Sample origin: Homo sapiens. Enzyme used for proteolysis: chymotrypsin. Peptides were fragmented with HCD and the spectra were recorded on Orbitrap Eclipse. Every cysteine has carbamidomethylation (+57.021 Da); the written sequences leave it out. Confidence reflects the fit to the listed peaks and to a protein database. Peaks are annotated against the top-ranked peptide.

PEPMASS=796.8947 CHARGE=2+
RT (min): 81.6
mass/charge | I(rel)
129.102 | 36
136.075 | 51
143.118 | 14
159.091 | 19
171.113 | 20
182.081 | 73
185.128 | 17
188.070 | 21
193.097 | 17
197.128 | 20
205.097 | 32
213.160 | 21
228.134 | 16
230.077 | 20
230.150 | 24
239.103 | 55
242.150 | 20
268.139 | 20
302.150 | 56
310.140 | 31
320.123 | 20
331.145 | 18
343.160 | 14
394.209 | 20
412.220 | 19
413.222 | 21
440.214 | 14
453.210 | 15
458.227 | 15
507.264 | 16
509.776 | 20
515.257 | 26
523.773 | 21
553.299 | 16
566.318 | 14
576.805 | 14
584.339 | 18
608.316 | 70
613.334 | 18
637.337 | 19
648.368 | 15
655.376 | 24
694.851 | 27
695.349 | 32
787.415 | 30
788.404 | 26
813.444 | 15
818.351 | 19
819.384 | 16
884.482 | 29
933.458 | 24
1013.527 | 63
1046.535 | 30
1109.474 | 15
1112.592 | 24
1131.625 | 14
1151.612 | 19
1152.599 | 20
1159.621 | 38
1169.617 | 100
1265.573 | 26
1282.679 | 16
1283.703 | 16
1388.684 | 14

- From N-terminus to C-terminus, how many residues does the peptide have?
  It has 13 residues.

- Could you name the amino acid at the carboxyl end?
  Residue: tryptophan (W).

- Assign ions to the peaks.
  205.097  y1
320.123  y2
268.139  b2
608.316  b5
933.458  b8
1046.535  b9
523.773  b9++
1159.621  b10
637.337  b11++
1388.684  b12
694.851  b12++
458.227  b8-H2O++
515.257  b9-NH3++
1131.625  a10
343.160  int LND
159.091  Imm-W
695.349  b12++ isotope

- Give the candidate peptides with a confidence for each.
    (pyro)-QRPKDPNNLLNDW | confident
Further peaks fit a co-eluting peptide: KDLNLAGTAEVGLAGY (2+), giving y1 182.081, y2 239.103, y3 310.140, b5 584.339, b6 655.376, b8 813.444, b9 884.482, b10 1013.527, b11 1112.592, b12 1169.617